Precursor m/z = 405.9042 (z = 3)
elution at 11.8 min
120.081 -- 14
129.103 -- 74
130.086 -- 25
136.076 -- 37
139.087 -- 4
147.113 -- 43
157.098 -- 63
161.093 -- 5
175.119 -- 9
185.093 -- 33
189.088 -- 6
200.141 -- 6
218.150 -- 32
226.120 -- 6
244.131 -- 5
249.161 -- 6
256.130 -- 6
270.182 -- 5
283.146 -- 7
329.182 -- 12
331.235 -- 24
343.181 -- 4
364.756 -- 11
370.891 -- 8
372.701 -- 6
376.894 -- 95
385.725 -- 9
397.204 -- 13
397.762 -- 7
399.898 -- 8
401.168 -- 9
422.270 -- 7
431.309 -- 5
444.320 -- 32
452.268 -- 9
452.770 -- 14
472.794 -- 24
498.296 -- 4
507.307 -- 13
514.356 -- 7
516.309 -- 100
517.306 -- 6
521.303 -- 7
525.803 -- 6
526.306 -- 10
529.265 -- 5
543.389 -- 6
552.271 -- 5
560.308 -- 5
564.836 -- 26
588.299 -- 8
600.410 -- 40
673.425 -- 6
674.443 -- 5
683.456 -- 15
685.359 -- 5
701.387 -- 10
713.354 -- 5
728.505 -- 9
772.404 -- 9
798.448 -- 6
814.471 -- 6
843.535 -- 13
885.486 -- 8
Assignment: SPSTDKGVILAK (99%)
Formula: C53H94N14O18
Precursor error: +3.1 ppm
Explained intensity: 70%
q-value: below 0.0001
Protein match: TonB-dependent receptor protein:Formate dehydrogenase, subunit FdhD (MMP1233, Q6LXW3)
Residues: 202-213
Organism: Methanococcus maripaludis
Precursor neutral mass: 1214.691 Da
Order not fixed by the main ion series: none
Assigned peaks: y1-H2O+ = 129.10; y1-NH3+ = 130.09; y1+ = 147.11; a2+ = 157.10; internal ST-CO = 161.09; b2+ = 185.09; internal ST = 189.09; y2-H2O+ = 200.14; y2+ = 218.15; a3+ = 244.13; internal GVI = 270.18; y3+ = 331.24; y7++ = 364.76; y11+++ = 376.89; precursor-H2O+++ = 399.90; internal PSTD = 401.17; y8++ = 422.27; y4+ = 444.32; y9++ = 472.79; y10-H2O++ = 507.31; y10++ = 516.31; internal PSTDK = 529.27; y5+ = 543.39; y11++ = 564.84; y6+ = 600.41; y7+ = 728.51; y8+ = 843.54

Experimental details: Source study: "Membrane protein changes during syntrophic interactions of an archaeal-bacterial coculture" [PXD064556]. The study's record names Nitratidesulfovibrio vulgaris str. Hildenborough and Methanococcus maripaludis S2. Recorded for this sample: treatment: monoculture; material: whole cells; medium: CCMA medium, anaerobic, 37 °C; time: stationary phase. The protein sample was treated with trypsin for digestion. Spectra were acquired by HCD fragmentation; the instrument was Orbitrap Exploris 480.